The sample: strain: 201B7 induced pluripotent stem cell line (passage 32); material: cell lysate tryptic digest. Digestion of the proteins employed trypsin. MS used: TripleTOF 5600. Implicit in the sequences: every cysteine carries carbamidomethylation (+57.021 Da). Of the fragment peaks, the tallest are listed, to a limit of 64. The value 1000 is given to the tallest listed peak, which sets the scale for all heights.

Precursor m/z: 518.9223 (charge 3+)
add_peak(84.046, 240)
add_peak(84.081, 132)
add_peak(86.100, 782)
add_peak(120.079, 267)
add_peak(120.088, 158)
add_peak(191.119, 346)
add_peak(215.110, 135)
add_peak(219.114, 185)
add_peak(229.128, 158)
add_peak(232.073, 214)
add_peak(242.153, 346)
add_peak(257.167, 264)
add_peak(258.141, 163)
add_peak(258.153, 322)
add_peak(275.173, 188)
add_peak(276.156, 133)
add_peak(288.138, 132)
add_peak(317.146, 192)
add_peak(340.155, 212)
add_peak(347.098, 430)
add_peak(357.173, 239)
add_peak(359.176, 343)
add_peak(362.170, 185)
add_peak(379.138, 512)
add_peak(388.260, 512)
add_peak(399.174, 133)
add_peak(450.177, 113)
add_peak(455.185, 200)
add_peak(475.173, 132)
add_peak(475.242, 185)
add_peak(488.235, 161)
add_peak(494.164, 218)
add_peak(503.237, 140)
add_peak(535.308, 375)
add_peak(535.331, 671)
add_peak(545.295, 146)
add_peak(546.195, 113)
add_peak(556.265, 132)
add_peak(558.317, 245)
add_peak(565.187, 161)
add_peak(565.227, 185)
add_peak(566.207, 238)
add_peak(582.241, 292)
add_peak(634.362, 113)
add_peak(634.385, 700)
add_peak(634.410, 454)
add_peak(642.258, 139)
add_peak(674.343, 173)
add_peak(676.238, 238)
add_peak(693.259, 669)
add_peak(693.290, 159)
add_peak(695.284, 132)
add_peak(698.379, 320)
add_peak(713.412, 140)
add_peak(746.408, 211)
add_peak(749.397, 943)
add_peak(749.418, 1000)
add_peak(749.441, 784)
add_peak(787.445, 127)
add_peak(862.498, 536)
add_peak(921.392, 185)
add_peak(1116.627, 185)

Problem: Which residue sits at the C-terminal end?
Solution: Lysine, i.e. K.

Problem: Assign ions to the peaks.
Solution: y2 +QK at 275.173 | y3 +L at 388.260 | y4 +F at 535.331 | y5 +V at 634.385 | y6 +D at 749.418 | y7 +L at 862.498 | b2 +AF at 219.114 | b3 +C at 379.138 | b4 +A at 450.177 | b6 +DQ at 693.259 | b8 +LD at 921.392 | y2-17 at 258.141 | b6-17 at 676.238 | a2 at 191.119 | internal DVF at 362.170 | imm K-17 at 84.081 | imm F at 120.079

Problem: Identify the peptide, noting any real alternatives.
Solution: AFCADQLDVFLQK
How sure: almost certain, 99%
Alternatives: n/a